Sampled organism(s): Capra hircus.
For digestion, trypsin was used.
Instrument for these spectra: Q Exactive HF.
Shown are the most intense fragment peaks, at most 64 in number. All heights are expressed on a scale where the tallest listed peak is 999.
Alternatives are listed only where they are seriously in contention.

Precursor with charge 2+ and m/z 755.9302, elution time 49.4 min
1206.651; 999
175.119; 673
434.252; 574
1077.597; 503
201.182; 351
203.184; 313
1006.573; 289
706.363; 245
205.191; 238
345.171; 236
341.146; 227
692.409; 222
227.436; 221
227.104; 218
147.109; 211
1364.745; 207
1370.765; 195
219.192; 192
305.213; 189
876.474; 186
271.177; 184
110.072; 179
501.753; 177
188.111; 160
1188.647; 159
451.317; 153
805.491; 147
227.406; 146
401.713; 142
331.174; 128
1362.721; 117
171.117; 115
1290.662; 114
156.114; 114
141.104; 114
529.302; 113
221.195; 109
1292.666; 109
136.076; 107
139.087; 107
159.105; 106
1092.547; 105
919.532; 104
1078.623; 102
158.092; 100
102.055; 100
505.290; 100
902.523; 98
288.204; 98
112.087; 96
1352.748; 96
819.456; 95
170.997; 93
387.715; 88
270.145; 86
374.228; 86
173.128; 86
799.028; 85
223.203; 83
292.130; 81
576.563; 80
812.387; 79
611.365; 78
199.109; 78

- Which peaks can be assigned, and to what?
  [(102.055, "immonium E"), (112.087, "immonium R-NH3"), (158.092, "y1-NH3"), (175.119, "y1"), (271.177, "y2-NH3"), (288.204, "y2"), (292.130, "internal GFS"), (305.213, "cleaved tag"), (434.252, "b1"), (505.290, "b2"), (692.409, "y6"), (706.363, "b4"), (805.491, "y7"), (819.456, "b5"), (876.474, "b6"), (902.523, "y8-NH3"), (919.532, "y8"), (1006.573, "y9"), (1077.597, "y10"), (1092.547, "b8-H2O"), (1206.651, "b9-NH3")]

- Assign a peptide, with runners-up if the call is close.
  [iTRAQ8plex]-EASNLGFSLLR
Posterior probability: 0.99